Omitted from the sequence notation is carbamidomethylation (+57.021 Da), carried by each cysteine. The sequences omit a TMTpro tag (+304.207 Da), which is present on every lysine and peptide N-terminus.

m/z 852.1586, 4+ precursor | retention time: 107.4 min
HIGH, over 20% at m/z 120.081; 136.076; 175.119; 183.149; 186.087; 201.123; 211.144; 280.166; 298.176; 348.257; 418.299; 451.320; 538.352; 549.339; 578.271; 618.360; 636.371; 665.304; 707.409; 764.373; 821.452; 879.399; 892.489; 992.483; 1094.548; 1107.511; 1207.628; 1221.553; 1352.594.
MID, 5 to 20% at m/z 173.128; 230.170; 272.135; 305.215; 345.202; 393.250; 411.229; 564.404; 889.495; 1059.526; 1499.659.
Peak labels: y1 = 175.12 | y5 = 578.27 | y6 = 665.30 | y7 = 764.37 | y8 = 879.40 | y9 = 992.48 | y10 = 1107.51 | y11 = 1221.55 | y12 = 1352.59 | y13 = 1499.66 | b1 = 418.30 | b2 = 549.34 | b3 = 636.37 | b4 = 707.41 | b5 = 821.45 | b6 = 892.49 | b8 = 1094.55 | b9 = 1207.63 | y2-NH3 = 272.14 | b3-H2O = 618.36 | int(LS-CO) = 173.13 | int(LP-CO) = 183.15 | int(AN) = 186.09 | int(LS) = 201.12 | int(LP) = 211.14 | int(PLS-H2O) = 280.17 | int(PLS) = 298.18 | immonium F = 120.08 | cleaved tag = 305.22
Rank 1: LMSANASDLPLSIECFMNDIDVSGTMNR [0.99]
Modifications: only the fixed ones
Theoretical neutral mass: 3404.6045 Da
Source protein: Heat shock 70 kDa protein 4 (Hspa4, O88600)
Position in protein: 276-303
Observed mass: 3404.605 Da
Order not shown by the fragments: S7-D8, P10-C15, G24-N27

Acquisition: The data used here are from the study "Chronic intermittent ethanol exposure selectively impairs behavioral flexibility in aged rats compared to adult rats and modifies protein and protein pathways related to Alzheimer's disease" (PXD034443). Organism of origin: Rattus norvegicus. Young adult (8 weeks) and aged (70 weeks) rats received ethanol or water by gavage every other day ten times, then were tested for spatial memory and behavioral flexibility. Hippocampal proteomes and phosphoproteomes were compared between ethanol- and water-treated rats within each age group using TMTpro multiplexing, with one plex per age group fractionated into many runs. The sample: material: hippocampus; time: young adult (8 weeks old at start); tmt mix: ethanol gavage and water gavage rats; fraction: 6. Digestion was done with trypsin. Tandem mass spectra were obtained on Q Exactive HF.